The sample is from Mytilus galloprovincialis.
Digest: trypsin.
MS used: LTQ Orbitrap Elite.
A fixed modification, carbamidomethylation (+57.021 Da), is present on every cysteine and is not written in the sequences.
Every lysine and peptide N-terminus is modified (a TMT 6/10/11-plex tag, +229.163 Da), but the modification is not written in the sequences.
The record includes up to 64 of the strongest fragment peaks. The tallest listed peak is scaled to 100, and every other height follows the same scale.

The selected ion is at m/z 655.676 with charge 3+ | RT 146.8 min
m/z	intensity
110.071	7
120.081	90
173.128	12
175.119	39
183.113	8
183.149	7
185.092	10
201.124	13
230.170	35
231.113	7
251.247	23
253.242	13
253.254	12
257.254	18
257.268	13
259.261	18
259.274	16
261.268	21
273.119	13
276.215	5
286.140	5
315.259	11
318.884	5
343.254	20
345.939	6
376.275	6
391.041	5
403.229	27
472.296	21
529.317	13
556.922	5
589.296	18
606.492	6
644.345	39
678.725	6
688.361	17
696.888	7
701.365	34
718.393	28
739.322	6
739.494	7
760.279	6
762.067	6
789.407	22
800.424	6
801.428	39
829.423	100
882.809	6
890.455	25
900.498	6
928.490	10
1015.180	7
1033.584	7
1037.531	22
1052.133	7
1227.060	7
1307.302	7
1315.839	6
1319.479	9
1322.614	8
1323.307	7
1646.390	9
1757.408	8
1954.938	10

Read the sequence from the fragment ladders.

With a charge of 3+, the precursor at m/z 655.676 amounts to 1964.006 Da as a neutral molecule.

The y series is read from the C-terminus and starts from water plus a proton (19.018):
y1 175.119: +156.101 = R
y3 403.229: +228.110 = a gap that fits D + L/I, or E + V, or M + P (order open)
y? 589.296: +186.067 = a gap that fits W, or A + D, or E + G (order open)
y? 688.361: +99.065 = V
y? 789.407: +101.046 = T
y? 890.455: +101.048 = T
y? 1037.531: +147.076 = F
Remainder from the last y ion to MH+: 927.48 = a stretch that the mass alone does not identify

Stepping through the b ions from the N-terminus, beginning from a proton (1.007):
b1 343.254: +342.247 = L/I with the terminal +229.16
b2 472.296: +129.042 = E
b3 529.317: +57.021 = G
b4 644.345: +115.028 = D
b5 701.365: +57.020 = G
b6 829.423: +128.058 = Q
b7 928.490: +99.067 = V

Result: LEGDGQVFTTV<186.067><228.110>R, incomplete where a mass is shown. L stands for leucine or isoleucine, which have the same mass.

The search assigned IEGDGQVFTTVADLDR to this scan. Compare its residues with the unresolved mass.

AD accounts for the 186.067 gap (calc. 186.064).
LD accounts for the 228.110 gap (calc. 228.111).
Calculated mass 1964.005 Da; observed 1964.006 Da.

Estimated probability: 0.99
Interpreted peaks: 175.119 [y1]; 403.229 [y3]; 589.296 [y5]; 688.361 [y6]; 789.407 [y7]; 890.455 [y8]; 1037.531 [y9]; 343.254 [b1]; 472.296 [b2]; 529.317 [b3]; 644.345 [b4]; 701.365 [b5]; 829.423 [b6]; 928.490 [b7]; 273.119 [y2-NH3]; 315.259 [a1]; 801.428 [a6]; 900.498 [a7]; 173.128 [internal-TV-CO]; 183.113 [internal-TV-H2O]; 201.124 [internal-TV]; 286.140 [internal-VAD]; 120.081 [imm(F)]; 230.170 [cleaved tag]